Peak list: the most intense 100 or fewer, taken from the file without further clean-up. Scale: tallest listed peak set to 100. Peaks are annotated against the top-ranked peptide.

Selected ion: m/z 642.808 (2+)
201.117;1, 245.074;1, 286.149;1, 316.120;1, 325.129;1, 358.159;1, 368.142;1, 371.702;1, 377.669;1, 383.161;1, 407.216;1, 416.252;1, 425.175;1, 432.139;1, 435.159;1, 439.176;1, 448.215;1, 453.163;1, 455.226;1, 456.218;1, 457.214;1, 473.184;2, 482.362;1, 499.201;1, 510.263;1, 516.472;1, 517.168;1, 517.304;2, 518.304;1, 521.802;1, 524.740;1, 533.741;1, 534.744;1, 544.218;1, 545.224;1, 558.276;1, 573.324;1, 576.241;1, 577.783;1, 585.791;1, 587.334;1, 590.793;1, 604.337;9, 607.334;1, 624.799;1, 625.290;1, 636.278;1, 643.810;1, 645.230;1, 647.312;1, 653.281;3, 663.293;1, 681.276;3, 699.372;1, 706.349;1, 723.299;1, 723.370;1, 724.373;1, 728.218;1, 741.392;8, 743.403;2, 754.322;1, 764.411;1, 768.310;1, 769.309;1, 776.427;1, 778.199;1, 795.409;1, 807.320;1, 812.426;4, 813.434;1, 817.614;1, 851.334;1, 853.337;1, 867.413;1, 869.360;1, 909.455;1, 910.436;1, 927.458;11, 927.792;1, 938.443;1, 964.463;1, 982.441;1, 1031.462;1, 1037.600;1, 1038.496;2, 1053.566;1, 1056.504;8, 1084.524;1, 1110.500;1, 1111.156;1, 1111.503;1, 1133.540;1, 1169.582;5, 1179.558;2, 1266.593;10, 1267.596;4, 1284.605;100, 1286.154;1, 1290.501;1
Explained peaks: 517.304 y4, 604.337 y5, 741.392 y6, 812.426 y7, 927.458 y8, 1056.504 y9, 1169.582 y10, 358.159 b3, 473.184 b4, 544.218 b5, 681.276 b6, 768.310 b7, 869.360 b8, 982.441 b9, 1110.500 b10, 286.149 y2-NH3, 795.409 y7-NH3, 909.455 y8-H2O, 910.436 y8-NH3, 455.226 y8-H2O²⁺, 1038.496 y9-H2O, 653.281 a6, 1284.605 precursor, 518.304 y4 M+1, 545.224 b5 M+1, 769.309 b7 M+1, 813.434 y7 M+1, 1111.503 b10 M+1
Leading candidate: DLEDAHSTLQR
Confidence: very strong
Could also be: n/a
Calculated mass: 1283.6106 Da
Bonds covered: 10 of 10
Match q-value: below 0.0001
Source protein: Uncharacterized protein (PDIGIT_LOCUS2303, A0A9W4XEZ2)
Residues: 788-798
Protein's organism: Periconia digitata

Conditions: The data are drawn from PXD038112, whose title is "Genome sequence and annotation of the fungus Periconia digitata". Sample: Periconia digitata. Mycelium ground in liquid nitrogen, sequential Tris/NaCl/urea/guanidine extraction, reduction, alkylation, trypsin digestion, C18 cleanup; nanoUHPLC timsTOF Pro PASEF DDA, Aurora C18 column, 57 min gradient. Conditions of this sample: strain: Y3 (CNCM I-4278); material: mycelium. The peptides result from digestion with trypsin. Mass spectrometer: timsTOF Pro.